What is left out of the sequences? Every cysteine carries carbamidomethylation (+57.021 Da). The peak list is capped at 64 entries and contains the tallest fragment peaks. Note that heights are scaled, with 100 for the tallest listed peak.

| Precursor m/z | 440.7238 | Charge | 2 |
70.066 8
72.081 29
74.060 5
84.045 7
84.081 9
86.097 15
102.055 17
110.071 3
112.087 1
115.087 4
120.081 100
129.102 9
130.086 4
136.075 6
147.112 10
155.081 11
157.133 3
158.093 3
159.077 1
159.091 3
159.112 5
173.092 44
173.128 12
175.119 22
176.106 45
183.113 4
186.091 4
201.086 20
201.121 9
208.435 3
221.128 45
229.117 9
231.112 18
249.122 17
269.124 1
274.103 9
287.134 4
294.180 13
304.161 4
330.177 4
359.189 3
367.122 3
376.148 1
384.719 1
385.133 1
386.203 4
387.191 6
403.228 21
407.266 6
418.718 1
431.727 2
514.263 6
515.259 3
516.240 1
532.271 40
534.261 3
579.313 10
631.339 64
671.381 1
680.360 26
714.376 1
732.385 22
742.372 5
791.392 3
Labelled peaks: {"y1 +K": 147.112, "y2 +F": 294.180, "y3 +L": 407.266, "y5 +GD": 579.313, "y6 +T": 680.360, "b2 +AE": 201.086, "y1-18": 129.102, "y1-17": 130.086, "y7-18": 791.392, "a2": 173.092, "internal TGD": 274.103, "T immonium": 74.060, "E-18 immonium": 84.045, "K-17 immonium": 84.081, "L/I immonium": 86.097, "E immonium": 102.055, "F immonium": 120.081}
Candidates, best first: {"AETGDLFK": "99%"}
Chemical formula: C39H61N9O14 | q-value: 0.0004 | Protein match: Dipeptide/oligopeptide ABC transporter periplasmic protein (RAM_41245, A0A9R0P5V1) | Residues: 41-48 | Neutral mass: 879.433 Da | Order not fixed by the main ion series: A1-E2, G4-D5

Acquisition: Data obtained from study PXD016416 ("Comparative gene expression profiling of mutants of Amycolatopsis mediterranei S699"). The origin of the sample is Amycolatopsis mediterranei S699. For digestion, trypsin was used. The instrument in this experiment was Q Exactive.